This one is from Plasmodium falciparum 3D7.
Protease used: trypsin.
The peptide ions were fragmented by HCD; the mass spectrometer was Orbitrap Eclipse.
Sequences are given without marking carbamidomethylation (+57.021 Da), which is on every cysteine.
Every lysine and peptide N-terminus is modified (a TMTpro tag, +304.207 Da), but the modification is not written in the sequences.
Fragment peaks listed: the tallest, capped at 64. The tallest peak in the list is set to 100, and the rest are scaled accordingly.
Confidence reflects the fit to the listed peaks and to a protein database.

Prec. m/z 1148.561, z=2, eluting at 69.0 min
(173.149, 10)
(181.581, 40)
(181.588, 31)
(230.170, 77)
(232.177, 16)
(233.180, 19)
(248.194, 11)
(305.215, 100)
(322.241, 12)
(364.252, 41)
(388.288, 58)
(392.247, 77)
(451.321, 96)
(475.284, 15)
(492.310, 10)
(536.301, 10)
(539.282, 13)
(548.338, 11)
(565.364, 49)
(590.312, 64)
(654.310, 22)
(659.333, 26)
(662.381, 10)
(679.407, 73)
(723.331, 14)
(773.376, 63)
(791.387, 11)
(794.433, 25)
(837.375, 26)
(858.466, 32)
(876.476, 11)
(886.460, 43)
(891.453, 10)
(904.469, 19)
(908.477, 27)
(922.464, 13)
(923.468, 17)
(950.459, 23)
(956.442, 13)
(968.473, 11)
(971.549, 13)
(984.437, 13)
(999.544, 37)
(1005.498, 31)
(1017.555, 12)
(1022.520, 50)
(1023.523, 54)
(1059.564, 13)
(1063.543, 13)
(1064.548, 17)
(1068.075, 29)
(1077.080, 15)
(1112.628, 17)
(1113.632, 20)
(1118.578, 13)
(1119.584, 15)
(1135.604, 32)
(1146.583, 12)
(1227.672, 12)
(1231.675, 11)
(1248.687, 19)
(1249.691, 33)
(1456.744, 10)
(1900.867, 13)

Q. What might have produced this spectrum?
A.
1. SM(+15.99)DS(+79.97)NIIINNDNNK	near certain, 99%

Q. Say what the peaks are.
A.
| m/z | ion |
|---|---|
| 305.215 | tag ion |
| 451.321 | y1+ |
| 392.247 | b1+ |
| 679.407 | y3+ |
| 590.312 | b3-CH4SO+ |
| 1023.523 | y6+ iso1 |
| 1022.520 | y6+ |
| 565.364 | y2+ |
| 364.252 | a1+ |
| 1135.604 | y7+ |
| 1005.498 | y6-NH3+ |
| 908.477 | y5+ |
| 837.375 | b5-H3PO4+ |
| 794.433 | y4+ |
| 950.459 | b6-H3PO4+ |
| 654.310 | b3+ |
| 1248.687 | y8+ |
| 1064.548 | b7-H3PO4+ iso1 |
| 475.284 | b2-CH4SO+ |
| 1119.584 | y7-NH3+ iso1 |
| 723.331 | b4-H3PO4+ |
| 984.437 | b6-CH4SO+ |
| 1063.543 | b7-H3PO4+ |
| 539.282 | b2+ |
| 1118.578 | y7-NH3+ |
| 548.338 | y2-NH3+ |
| 891.453 | y5-NH3+ |
| 662.381 | y3-NH3+ |

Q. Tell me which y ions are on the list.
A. y1, y2, y3, y4, y5, y6, y7 and y8.

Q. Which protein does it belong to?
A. Phosphoinositide-binding protein, putative (PF3D7_0720700, Q8IBP4), residues 953 to 966.

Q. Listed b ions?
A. b1, b2 and b3.